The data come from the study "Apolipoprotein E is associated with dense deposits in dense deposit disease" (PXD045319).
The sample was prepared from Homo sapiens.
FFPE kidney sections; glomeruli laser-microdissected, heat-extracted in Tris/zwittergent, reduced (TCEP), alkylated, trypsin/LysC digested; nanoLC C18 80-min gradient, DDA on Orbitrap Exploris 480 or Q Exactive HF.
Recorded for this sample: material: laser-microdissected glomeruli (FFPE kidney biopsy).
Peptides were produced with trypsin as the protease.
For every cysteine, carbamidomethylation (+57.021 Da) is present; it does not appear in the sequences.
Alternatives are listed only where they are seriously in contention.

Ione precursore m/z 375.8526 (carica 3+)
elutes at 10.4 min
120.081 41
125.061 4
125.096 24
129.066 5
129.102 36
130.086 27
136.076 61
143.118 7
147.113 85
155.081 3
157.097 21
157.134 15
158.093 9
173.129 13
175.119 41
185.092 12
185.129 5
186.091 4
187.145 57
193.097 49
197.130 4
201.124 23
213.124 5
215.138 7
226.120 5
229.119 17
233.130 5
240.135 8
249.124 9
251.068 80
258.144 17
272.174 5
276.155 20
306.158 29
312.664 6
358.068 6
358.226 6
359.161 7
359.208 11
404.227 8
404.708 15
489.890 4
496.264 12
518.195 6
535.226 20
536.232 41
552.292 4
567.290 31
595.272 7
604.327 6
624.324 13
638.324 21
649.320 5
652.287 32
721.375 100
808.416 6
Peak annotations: Imm-Y = 136.076, y1-17 = 158.093, y1 = 175.119, a2 = 193.097, PGA internal = 226.120, y2 = 272.174, y6^2+ = 312.664, y3 = 359.208, y8^2+ = 404.708, y4 = 496.264, y5 = 567.290, y6 = 624.324, y7 = 721.375, y8 = 808.416
Putative peptide: GYPSPGAHSPR (0.99)
Modifications: none | Chemical formula: C49H72N16O15 | Theoretical neutral mass: 1124.5363 Da | Precursor error: -0.3 ppm | Backbone bonds with an ion: 8 of 10 | Measured neutral mass: 1124.536 Da | Order taken from the database: G1-P3